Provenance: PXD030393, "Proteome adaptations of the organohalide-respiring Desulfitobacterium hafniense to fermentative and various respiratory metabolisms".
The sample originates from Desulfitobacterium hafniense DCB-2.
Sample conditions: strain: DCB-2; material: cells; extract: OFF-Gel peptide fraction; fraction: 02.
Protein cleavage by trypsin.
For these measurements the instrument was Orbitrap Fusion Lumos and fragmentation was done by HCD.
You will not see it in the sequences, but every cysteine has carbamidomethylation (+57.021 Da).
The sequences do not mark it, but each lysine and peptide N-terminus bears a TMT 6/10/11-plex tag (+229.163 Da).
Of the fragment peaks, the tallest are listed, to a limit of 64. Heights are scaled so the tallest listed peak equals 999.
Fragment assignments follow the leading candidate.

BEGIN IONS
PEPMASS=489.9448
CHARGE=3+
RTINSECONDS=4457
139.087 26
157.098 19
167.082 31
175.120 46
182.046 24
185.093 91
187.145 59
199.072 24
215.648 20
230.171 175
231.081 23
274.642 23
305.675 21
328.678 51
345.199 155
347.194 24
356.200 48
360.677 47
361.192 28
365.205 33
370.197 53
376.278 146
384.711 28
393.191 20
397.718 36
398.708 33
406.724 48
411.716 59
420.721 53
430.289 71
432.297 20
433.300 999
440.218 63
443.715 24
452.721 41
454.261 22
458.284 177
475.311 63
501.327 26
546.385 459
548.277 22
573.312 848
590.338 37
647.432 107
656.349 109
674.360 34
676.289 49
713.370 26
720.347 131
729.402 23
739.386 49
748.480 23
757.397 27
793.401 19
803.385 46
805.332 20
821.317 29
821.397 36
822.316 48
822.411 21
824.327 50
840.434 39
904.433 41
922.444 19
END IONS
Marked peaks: 376.28 [y1 +K], 433.30 [y2 +G], 546.39 [y3 +L], 647.43 [y4 +T], 748.48 [y5 +T], 345.20 [b1 +D], 458.28 [b2 +I], 573.31 [b3 +D], 720.35 [b4 +M(ox)], 821.40 [b5 +T], 922.44 [b6 +T], 656.35 [b4-64], 757.40 [b5-64], 803.39 [b5-18], 904.43 [b6-18], 430.29 [a2], 793.40 [a5], 230.17 [cleaved tag]
Possible identities:
1) DIDM(ox)TTLGK, probability 99%
Modified residues: oxidation on M4 | Monoisotopic mass: 1466.8056 Da | Precursor error: +4.7 ppm | Bond coverage: 8 of 8 | Taxon: Desulfitobacterium hafniense | Measured neutral mass: 1466.813 Da | Order not shown by the fragments: none